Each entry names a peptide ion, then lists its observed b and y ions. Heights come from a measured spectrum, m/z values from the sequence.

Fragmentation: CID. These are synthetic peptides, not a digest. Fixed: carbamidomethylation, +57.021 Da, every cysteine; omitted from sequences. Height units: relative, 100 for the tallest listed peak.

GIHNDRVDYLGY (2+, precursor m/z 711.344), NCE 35
239.103: I = 3.00 y2 | 308.172: I = 5.00 b3 | 352.187: I = 4.00 y3 | 396.709: I = 2.00 b7++ | 422.215: I = 1.00 b4 | 443.227: I = 2.00 y7++ | 454.223: I = 13.00 b8++ | 515.250: I = 6.00 y4
535.754: I = 77.00 b9++ | 537.242: I = 6.00 b5 | 557.762: I = 1.00 y9++ | 592.296: I = 93.99 b10++ | 620.807: I = 100.00 b11++ | 626.291: I = 68.02 y10++ | 630.277: I = 32.01 y5 | 682.833: I = 5.00 y11++
693.343: I = 46.00 b6 | 792.411: I = 9.00 b7 | 885.446: I = 7.00 y7 | 907.438: I = 23.00 b8 | 1000.473: I = 6.00 y8 | 1070.501: I = 25.00 b9 | 1114.516: I = 17.00 y9 | 1183.585: I = 9.00 b10
1240.607: I = 5.00 b11 | 1251.575: I = 3.00 y10

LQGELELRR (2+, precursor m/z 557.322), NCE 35
175.119: I = 16.00 y1 | 242.150: I = 14.00 b2 | 287.177: I = 1.00 y4++ | 299.171: I = 4.00 b3 | 331.220: I = 2.00 y2 | 343.719: I = 21.00 y5++ | 408.240: I = 3.00 y6++ | 428.214: I = 8.00 b4
436.751: I = 21.00 y7++ | 444.304: I = 25.00 y3 | 470.267: I = 2.00 b8++ | 500.780: I = 100.00 y8++ | 541.298: I = 4.00 b5 | 573.347: I = 4.00 y4 | 670.341: I = 6.00 b6 | 686.431: I = 13.00 y5
815.473: I = 1.00 y6 | 872.495: I = 16.00 y7 | 939.526: I = 36.01 b8 | 1000.553: I = 10.00 y8

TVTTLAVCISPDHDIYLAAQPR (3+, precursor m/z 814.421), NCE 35
272.172: I = 11.00 y2 | 302.171: I = 2.00 b3 | 328.198: I = 1.00 y6++ | 400.230: I = 9.00 y3 | 403.219: I = 1.00 b4 | 409.730: I = 3.00 y7++ | 466.272: I = 1.00 y8++ | 471.267: I = 29.00 y4
516.303: I = 3.00 b5 | 523.785: I = 1.00 y9++ | 542.305: I = 34.01 y5 | 587.340: I = 7.00 b6 | 592.315: I = 4.00 y10++ | 649.828: I = 3.00 y11++ | 655.389: I = 27.00 y6 | 686.408: I = 7.00 b7
698.354: I = 81.01 y12++ | 741.870: I = 68.02 y13++ | 755.864: I = 9.00 b14++ | 798.412: I = 14.00 y14++ | 818.452: I = 2.00 y7 | 846.439: I = 4.00 b8 | 878.428: I = 41.99 y15++ | 893.938: I = 14.00 b16++
927.962: I = 22.00 y16++ | 931.536: I = 4.00 y8 | 950.480: I = 16.00 b17++ | 959.523: I = 11.00 b9 | 963.481: I = 73.00 y17++ | 985.998: I = 14.00 b18++ | 1020.023: I = 20.00 y18++ | 1021.517: I = 15.00 b19++
1046.563: I = 17.00 y9 | 1070.546: I = 18.01 y19++ | 1085.546: I = 17.00 b20++ | 1121.070: I = 100.00 y20++ | 1143.608: I = 1.00 b11 | 1623.805: I = 2.00 b15

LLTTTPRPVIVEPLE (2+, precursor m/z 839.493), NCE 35
261.145: I = 5.00 y2 | 328.223: I = 1.00 b3 | 358.197: I = 45.00 y3 | 487.240: I = 13.00 y4 | 530.318: I = 4.00 b5 | 586.308: I = 4.00 y5 | 596.377: I = 2.00 b11++ | 627.371: I = 1.00 b6
660.898: I = 5.00 b12++ | 675.885: I = 1.00 y12++ | 699.392: I = 4.00 y6 | 709.424: I = 10.00 b13++ | 726.409: I = 9.00 y13++ | 765.966: I = 13.00 b14++ | 783.472: I = 6.00 b7 | 895.513: I = 4.00 y8
979.594: I = 8.00 b9 | 1092.678: I = 23.00 b10 | 1148.667: I = 38.99 y10 | 1191.746: I = 45.00 b11 | 1249.715: I = 6.00 y11 | 1320.789: I = 100.00 b12 | 1350.763: I = 3.00 y12 | 1451.810: I = 3.00 y13

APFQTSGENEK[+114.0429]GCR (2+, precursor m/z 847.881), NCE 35
316.166: I = 6.00 b3 | 335.150: I = 4.00 y2 | 392.171: I = 33.01 y3 | 444.224: I = 16.00 b4 | 503.722: I = 3.00 y7++ | 532.233: I = 1.00 y8++ | 545.272: I = 12.00 b5 | 575.749: I = 2.00 y9++
626.273: I = 9.00 y10++ | 632.304: I = 6.00 b6 | 634.309: I = 38.99 y4 | 680.810: I = 15.00 b12++ | 689.325: I = 3.00 b7 | 690.302: I = 14.00 y11++ | 763.352: I = 56.01 y5 | 812.363: I = 58.98 y13++
818.368: I = 14.00 b8 | 877.394: I = 49.00 y6 | 932.411: I = 6.00 b9 | 1006.437: I = 18.01 y7 | 1061.453: I = 10.00 b10 | 1063.458: I = 73.00 y8 | 1150.491: I = 100.00 y9 | 1251.538: I = 89.99 y10
1303.591: I = 18.01 b11 | 1360.613: I = 3.00 b12 | 1379.597: I = 15.00 y11 | 1520.643: I = 6.00 b13 | 1526.665: I = 13.00 y12

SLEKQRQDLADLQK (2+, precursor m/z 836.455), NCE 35
275.171: I = 3.00 y2 | 330.166: I = 1.00 b3 | 388.255: I = 37.01 y3 | 458.261: I = 2.00 b4 | 493.257: I = 3.00 b8++ | 503.282: I = 15.00 y4 | 549.799: I = 3.00 b9++ | 574.320: I = 10.00 y5
585.317: I = 7.00 b10++ | 586.320: I = 4.00 b5 | 607.828: I = 6.00 y10++ | 642.831: I = 28.00 b11++ | 671.875: I = 26.00 y11++ | 687.404: I = 50.00 y6 | 699.373: I = 21.00 b12++ | 736.397: I = 8.00 y12++
742.421: I = 9.00 b6 | 763.402: I = 62.01 b13++ | 792.939: I = 15.00 y13++ | 802.430: I = 9.00 y7 | 870.479: I = 5.00 b7 | 930.489: I = 3.00 y8 | 985.506: I = 68.02 b8 | 1086.590: I = 9.00 y9
1098.590: I = 16.00 b9 | 1169.627: I = 26.00 b10 | 1214.649: I = 7.00 y10 | 1284.654: I = 100.00 b11 | 1342.744: I = 1.00 y11 | 1397.738: I = 38.99 b12 | 1525.797: I = 4.00 b13